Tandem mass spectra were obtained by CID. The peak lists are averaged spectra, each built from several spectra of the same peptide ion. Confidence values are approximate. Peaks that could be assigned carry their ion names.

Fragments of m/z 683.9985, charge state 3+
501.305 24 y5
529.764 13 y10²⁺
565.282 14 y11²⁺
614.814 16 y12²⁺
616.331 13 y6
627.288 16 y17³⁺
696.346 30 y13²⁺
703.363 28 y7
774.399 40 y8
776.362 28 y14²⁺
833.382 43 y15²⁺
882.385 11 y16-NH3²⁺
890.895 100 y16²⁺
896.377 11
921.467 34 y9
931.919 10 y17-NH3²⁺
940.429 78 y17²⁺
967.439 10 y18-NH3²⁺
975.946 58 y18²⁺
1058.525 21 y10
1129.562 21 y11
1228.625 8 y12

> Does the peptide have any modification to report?
Reportable modification: yes; carbamidomethylation on C6.

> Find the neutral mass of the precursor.
Applying (m/z − 1.00728) × 3 yields 2048.974 Da.

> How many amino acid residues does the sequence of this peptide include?
Its length is 19 residues.

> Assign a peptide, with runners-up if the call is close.
VAVDNC[Carbamidomethyl]YVAHFASDGVAVR [99%]